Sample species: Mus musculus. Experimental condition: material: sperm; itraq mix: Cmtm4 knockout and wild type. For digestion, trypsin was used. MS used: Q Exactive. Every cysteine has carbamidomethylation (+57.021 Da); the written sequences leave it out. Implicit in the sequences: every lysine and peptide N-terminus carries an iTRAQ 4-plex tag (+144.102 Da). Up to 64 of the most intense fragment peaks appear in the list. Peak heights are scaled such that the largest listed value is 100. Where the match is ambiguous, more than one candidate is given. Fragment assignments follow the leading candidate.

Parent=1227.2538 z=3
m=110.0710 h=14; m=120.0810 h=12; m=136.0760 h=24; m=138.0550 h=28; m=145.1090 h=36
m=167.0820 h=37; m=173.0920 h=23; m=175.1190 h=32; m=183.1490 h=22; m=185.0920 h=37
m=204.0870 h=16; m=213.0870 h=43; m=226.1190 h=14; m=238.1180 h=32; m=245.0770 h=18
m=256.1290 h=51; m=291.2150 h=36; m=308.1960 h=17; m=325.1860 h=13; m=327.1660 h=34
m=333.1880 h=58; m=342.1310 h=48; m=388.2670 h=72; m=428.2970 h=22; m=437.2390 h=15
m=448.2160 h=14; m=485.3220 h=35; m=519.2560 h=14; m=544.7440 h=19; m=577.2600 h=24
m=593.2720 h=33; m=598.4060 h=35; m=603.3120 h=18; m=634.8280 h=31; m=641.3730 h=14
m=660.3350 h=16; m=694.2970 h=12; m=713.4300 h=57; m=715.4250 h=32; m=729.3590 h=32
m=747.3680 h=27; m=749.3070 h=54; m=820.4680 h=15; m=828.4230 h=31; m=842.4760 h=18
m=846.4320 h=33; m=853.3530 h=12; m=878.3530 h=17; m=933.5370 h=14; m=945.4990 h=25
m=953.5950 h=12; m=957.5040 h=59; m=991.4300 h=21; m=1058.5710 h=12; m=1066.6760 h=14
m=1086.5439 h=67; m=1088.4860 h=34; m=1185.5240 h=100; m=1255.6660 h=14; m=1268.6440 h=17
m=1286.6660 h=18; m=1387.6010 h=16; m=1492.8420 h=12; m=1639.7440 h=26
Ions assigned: 145.11 [tag ion]; 167.08 [int. PS-18]; 173.09 [int. TA]; 175.12 [y1]; 185.09 [int. PS]; 213.09 [int. PD]; 238.12 [int. PSA-18]; 245.08 [int. DE]; 256.13 [int. PSA]; 308.20 [int. IPP]; 327.17 [int. PSAA]; 333.19 [y3]; 342.13 [int. PDE]; 428.30 [b3]; 437.24 [int. EIPP]; 448.22 [y4]; 485.32 [b4]; 544.74 [y10^2]; 577.26 [y5]; 593.27 [y11^2]; 598.41 [b5]; 713.43 [b6]; 749.31 [y7]; 842.48 [b7]; 878.35 [y8]; 957.50 [b8]; 991.43 [y9]; 1086.54 [b9]; 1088.49 [y10]; 1185.52 [y11]; 1268.64 [b11-18]; 1286.67 [b11]; 1639.74 [y15]
Rank 1: LGLGIDEDEVTAEEPSAAVPDEIPPLEGDEDASR
Probability correct: 99%
Also possible: none close
Modifications: only the fixed ones | Error: +0.0 ppm | Share of listed intensity explained: 64% | Bonds covered: 18 of 33 | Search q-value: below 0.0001 | Source protein: Heat shock protein HSP 90-beta (Hsp90ab1, P11499) | Residues: 686-719 | Taxon: Mus musculus | Neutral mass: 3678.740 Da